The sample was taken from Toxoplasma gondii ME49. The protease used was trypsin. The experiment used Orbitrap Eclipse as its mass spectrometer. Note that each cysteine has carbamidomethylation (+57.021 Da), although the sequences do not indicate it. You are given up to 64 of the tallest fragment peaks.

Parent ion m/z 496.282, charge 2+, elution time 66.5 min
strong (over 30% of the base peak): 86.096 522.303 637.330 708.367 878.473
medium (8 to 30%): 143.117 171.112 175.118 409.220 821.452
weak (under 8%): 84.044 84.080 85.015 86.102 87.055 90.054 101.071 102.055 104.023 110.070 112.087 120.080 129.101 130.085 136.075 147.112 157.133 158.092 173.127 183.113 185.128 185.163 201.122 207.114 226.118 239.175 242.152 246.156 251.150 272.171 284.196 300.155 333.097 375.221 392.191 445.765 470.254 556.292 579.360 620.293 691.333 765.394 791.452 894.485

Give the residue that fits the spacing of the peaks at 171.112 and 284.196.
Gap of 113.084 observed, consistent with residue mass 113.084 for leucine or isoleucine (L/I).

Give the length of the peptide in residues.
Residues: 9.

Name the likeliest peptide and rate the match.
- LGIADIYAR (0.99)

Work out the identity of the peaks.
86.10 (imm L/I); 112.09 (imm R-NH3); 136.08 (imm Y); 143.12 (a2); 157.13 (internal-IA-CO); 158.09 (y1-NH3); 171.11 (b2); 175.12 (y1); 185.13 (internal-IA); 242.15 (internal-GIA); 246.16 (y2); 284.20 (b3); 300.16 (internal-IAD); 392.19 (y3-NH3); 409.22 (y3); 522.30 (y4); 637.33 (y5); 708.37 (y6); 821.45 (y7); 878.47 (y8)